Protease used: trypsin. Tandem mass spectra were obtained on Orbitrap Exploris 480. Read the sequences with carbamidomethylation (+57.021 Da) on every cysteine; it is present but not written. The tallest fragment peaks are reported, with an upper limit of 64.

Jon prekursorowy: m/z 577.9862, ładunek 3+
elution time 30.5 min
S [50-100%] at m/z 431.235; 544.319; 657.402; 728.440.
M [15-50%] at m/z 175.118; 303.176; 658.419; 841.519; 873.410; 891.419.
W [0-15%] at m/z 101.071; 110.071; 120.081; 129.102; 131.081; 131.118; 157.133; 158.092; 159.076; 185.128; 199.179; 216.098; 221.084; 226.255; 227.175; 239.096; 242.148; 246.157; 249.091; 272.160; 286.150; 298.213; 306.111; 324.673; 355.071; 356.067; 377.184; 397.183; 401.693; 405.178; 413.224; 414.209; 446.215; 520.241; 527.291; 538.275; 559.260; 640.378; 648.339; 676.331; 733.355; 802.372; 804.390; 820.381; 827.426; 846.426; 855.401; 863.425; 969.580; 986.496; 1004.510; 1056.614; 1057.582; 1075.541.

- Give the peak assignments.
  101.071 (Q immonium), 131.081 (a(2)), 157.133 (internal AL-CO), 158.092 (y(1)-NH3), 159.076 (b(2)), 175.118 (y(1)), 185.128 (internal AL), 199.179 (internal LL-CO), 216.098 (internal SGA), 227.175 (internal LL), 242.148 (internal LQ), 246.157 (y(2)), 249.091 (internal TM[+15.9949]), 272.160 (b(3)), 286.150 (y(3)-NH3), 298.213 (internal LAL), 303.176 (y(3)), 306.111 (internal TM[+15.9949]G), 405.178 (internal TM[+15.9949]GV), 413.224 (y(4)-H2O), 414.209 (y(4)-NH3), 431.235 (y(4)), 520.241 (b(5)), 527.291 (y(5)-NH3), 544.319 (y(5)), 640.378 (y(6)-NH3), 648.339 (a(7)), 657.402 (y(6)), 676.331 (b(7)), 728.440 (y(7)), 802.372 (b(9)-H2O), 820.381 (b(9)), 827.426 (b(10)-CH4SO), 841.519 (y(8)), 863.425 (a(10)), 873.410 (b(10)-H2O), 891.419 (b(10)), 969.580 (y(10)), 986.496 (b(11)-H2O), 1004.510 (b(11)), 1056.614 (y(11)), 1075.541 (b(12))

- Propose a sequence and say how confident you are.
  SALTM[+15.9949]GVSGALALLQGAR
Confidence: 0.99
Close rivals: none

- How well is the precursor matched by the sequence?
  The calculated m/z is 577.9856, so the error is +1.1 ppm.

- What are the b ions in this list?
  b2, b3, b5, b7, b9, b10, b11 and b12.

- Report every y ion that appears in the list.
  y1, y2, y3, y4, y5, y6, y7, y8, y10 and y11.

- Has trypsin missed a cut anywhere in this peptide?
  No missed cleavages.